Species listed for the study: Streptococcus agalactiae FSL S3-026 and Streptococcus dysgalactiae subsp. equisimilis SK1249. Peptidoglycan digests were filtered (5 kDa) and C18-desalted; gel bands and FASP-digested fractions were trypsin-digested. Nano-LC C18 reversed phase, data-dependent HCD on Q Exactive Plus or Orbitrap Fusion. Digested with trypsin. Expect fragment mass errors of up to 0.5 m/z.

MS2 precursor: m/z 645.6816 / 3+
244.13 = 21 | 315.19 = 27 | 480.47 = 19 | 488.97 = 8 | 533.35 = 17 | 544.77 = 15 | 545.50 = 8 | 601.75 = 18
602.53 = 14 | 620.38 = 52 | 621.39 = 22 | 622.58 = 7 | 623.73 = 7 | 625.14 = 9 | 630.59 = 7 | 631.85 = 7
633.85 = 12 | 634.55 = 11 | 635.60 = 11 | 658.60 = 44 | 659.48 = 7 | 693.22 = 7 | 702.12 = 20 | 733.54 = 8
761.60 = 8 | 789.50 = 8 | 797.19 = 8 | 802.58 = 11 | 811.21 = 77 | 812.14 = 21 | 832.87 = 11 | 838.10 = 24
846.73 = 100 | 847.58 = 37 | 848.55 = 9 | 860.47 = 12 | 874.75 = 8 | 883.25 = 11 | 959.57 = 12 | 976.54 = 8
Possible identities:
1) VAEDKFVAVENLSFAAPK (very strong, 99%)
Modified residues: none; Error: +4.2 ppm; Bond coverage: 10 of 17; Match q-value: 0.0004; Protein match: Large ribosomal subunit protein uL4 (rplD, Q8E7T7); Position in protein: 118-135; Protein's organism: Streptococcus agalactiae
Fragment matches:
244.13  y(2)
315.19  y(3)
480.47  b(9)++
488.97  y(9)++
533.35  y(5)
544.77  b(10)++
601.75  b(11)++
620.38  y(6)
621.39  y(6) M+1
658.60  b(12)++
702.12  b(13)++
733.54  y(7)
789.50  b(7)
811.21  b(15)++
846.73  b(16)++
860.47  b(8)
883.25  y(16)++
959.57  b(9)
976.54  y(9)